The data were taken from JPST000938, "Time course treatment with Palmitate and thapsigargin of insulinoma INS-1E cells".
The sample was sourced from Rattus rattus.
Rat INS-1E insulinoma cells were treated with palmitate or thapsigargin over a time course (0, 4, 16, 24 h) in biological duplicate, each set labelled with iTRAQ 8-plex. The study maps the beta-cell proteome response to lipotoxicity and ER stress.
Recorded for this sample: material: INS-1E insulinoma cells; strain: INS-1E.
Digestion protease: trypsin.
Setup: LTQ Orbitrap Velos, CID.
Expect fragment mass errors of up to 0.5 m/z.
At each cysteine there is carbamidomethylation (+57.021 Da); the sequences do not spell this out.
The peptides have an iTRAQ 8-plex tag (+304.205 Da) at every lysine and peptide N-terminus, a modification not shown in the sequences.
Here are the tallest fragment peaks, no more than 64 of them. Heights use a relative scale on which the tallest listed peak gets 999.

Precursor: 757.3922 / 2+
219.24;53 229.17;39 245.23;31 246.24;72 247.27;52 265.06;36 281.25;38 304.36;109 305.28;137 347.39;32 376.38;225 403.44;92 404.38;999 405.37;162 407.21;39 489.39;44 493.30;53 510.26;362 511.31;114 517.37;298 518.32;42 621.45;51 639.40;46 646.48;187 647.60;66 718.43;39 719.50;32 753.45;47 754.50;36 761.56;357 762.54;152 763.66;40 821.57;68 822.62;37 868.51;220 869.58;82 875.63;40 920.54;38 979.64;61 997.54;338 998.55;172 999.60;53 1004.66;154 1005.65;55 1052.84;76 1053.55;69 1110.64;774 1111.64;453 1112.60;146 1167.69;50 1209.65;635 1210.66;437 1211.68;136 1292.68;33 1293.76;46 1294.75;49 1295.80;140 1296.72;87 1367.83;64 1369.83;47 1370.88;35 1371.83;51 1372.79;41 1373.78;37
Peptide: VIEDNEYTAR
Confidence in the match: near certain, 99%
Lower-ranked matches: nothing close
Modified residues: only the fixed ones; Molecular formula: C58[13C]7H104N17[15N]O23; Mass error: -1.9 ppm; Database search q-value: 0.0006; Source protein: Tyrosine-protein kinase Lyn (Lyn, Q07014); Neutral mass: 1512.770 Da
Peak annotations:
219.24;53(none) 229.17;39(y2-NH3) 245.23;31(none) 246.24;72(y2) 247.27;52(none) 265.06;36(none) 281.25;38(none) 304.36;109(none) 305.28;137(none) 347.39;32(y3) 376.38;225(a1) 403.44;92(none) 404.38;999(b1) 405.37;162(b1 isotope) 407.21;39(none) 489.39;44(a2) 493.30;53(y4-NH3) 510.26;362(y4) 511.31;114(y4 isotope) 517.37;298(b2) 518.32;42(b2 isotope) 621.45;51(y5-H2O) 639.40;46(y5) 646.48;187(b3) 647.60;66(b3 isotope) 718.43;39(none) 719.50;32(none) 753.45;47(y6) 754.50;36(none) 761.56;357(b4) 762.54;152(b4 isotope) 763.66;40(none) 821.57;68(none) 822.62;37(none) 868.51;220(y7) 869.58;82(y7 isotope) 875.63;40(b5) 920.54;38(none) 979.64;61(y8-H2O) 997.54;338(y8) 998.55;172(y8 isotope) 999.60;53(none) 1004.66;154(b6) 1005.65;55(b6 isotope) 1052.84;76(none) 1053.55;69(none) 1110.64;774(y9) 1111.64;453(y9 isotope) 1112.60;146(none) 1167.69;50(b7) 1209.65;635(none) 1210.66;437(none) 1211.68;136(none) 1292.68;33(none) 1293.76;46(none) 1294.75;49(none) 1295.80;140(none) 1296.72;87(none) 1367.83;64(none) 1369.83;47(none) 1370.88;35(none) 1371.83;51(none) 1372.79;41(none) 1373.78;37(none)